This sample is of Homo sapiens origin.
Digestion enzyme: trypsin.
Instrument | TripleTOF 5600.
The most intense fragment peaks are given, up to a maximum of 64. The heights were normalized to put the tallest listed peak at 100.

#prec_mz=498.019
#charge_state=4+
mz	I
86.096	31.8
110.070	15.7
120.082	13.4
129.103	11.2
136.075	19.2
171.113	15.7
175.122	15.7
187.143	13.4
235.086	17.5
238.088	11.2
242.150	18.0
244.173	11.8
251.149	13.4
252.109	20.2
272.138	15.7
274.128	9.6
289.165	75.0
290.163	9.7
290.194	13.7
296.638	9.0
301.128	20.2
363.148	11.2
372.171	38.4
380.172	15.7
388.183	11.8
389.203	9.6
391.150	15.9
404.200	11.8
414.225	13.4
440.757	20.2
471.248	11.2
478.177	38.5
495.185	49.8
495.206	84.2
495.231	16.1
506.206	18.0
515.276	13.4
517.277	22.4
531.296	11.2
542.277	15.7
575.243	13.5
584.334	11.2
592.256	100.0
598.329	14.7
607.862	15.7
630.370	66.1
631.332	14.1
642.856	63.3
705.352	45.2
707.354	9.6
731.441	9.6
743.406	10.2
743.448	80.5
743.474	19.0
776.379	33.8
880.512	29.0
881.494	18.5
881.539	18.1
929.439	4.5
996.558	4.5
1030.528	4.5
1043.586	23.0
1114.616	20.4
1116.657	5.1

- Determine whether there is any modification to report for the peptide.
  No, none to report.

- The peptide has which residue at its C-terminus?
  Arginine, written R.

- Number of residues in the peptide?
  Residues: 17.

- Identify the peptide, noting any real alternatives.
  NHQDPLAVAYHLIIDNR, very strong, 99%

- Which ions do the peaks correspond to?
  y1+ +R = 175.122; y2+ +N = 289.165; y3+ +D = 404.200; y4+ +I = 517.277; y5+ +I = 630.370; y6+ +L = 743.448; y7+ +H = 880.512; y7++ = 440.757; y8+ +Y = 1043.586; y9+ +A = 1114.616; y11++ +AV = 642.856; b2+ +NH = 252.109; b3+ +Q = 380.172; b4+ +D = 495.206; b5+ +P = 592.256; b7+ +LA = 776.379; y2-NH3+ = 272.138; b2-NH3+ = 235.086; b3-NH3+ = 363.148; b4-NH3+ = 478.177; int AV = 171.113; int AYH = 372.171; immonium L/I = 86.096; immonium H = 110.070; immonium Y = 136.075

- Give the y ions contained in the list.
  y1, y2, y3, y4, y5, y6, y7, y8, y9 and y11.

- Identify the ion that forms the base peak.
  m/z 592.256 = b5+; the first 5 residues (NHQDP), charge 1+.